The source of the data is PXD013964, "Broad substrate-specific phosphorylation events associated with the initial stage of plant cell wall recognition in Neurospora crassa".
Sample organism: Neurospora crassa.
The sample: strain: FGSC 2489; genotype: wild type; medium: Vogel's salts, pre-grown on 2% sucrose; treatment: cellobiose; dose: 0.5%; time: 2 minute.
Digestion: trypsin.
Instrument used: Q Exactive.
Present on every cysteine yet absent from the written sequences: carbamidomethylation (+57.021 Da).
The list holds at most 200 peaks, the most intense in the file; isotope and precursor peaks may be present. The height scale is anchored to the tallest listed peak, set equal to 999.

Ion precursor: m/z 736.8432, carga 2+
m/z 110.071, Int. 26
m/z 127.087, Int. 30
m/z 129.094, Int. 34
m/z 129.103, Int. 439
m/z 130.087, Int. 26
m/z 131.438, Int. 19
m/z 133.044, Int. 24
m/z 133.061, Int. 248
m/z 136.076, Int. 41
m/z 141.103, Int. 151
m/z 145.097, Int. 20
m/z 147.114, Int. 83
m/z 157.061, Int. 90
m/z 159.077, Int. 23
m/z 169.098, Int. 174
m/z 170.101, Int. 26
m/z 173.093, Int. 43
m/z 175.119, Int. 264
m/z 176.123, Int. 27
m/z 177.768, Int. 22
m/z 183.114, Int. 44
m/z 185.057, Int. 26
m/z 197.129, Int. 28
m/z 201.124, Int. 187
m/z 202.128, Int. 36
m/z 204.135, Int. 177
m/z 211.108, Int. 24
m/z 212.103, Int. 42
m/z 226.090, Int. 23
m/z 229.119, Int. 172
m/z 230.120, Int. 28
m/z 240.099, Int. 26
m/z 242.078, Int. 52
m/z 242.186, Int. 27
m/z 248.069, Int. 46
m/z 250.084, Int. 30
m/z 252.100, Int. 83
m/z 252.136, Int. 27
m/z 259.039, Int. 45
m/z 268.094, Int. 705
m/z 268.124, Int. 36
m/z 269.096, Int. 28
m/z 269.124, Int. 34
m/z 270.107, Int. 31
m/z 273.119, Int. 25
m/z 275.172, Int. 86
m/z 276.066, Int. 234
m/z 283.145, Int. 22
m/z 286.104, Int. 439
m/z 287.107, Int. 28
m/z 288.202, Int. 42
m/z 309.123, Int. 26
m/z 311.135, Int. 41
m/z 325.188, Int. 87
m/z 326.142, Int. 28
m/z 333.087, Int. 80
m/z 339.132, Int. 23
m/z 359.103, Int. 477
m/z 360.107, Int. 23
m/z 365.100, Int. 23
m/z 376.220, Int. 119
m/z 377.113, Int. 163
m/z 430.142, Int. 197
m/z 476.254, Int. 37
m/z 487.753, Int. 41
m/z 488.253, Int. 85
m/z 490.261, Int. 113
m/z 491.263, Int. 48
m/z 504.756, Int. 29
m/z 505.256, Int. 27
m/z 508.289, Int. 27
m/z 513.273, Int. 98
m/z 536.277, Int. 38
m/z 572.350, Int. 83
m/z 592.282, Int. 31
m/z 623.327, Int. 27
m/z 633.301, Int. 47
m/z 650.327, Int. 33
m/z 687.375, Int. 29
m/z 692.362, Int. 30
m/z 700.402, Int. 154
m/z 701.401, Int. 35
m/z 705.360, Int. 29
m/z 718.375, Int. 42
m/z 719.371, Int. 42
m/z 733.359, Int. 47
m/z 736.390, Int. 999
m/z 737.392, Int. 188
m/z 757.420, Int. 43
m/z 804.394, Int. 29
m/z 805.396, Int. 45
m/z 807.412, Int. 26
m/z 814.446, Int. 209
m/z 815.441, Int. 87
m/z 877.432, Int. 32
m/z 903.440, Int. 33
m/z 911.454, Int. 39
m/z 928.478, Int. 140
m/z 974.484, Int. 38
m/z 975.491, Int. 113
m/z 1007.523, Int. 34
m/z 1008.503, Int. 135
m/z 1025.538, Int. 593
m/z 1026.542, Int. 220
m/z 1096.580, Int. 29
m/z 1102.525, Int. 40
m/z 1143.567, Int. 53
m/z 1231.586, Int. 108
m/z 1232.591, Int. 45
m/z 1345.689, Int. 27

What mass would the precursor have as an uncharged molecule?
With 1.00728 as the proton mass, (m/z − 1.00728) × 2 = 1471.672 Da.

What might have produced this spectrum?
DCTAPNGGPLNTAGK
Estimated probability: 0.99
Other candidates: none in contention

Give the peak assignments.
[(147.114, "y1"), (204.135, "y2"), (275.172, "y3"), (376.220, "y4"), (490.261, "y5"), (700.402, "y7"), (757.420, "y8"), (814.446, "y9"), (928.478, "y10"), (1025.538, "y11"), (513.273, "y11++"), (1096.580, "y12"), (276.066, "b2"), (377.113, "b3"), (129.103, "y1-H2O"), (130.087, "y1-NH3"), (911.454, "y10-NH3"), (1007.523, "y11-H2O"), (1008.503, "y11-NH3"), (504.756, "y11-NH3++"), (359.103, "b3-H2O"), (430.142, "b4-H2O"), (248.069, "a2"), (212.103, "internal GGP"), (269.124, "internal PNG"), (325.188, "internal PLN"), (133.044, "Imm-C(cam)"), (360.107, "b3-H2O 13C"), (491.263, "y5 13C"), (505.256, "y11-NH3++ 13C"), (701.401, "y7 13C"), (1026.542, "y11 13C")]

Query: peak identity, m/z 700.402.
m/z 700.402 is assigned as y7, that is, the last 7 residues (PLNTAGK), charge 1+.

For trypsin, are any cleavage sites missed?
The peptide contains none.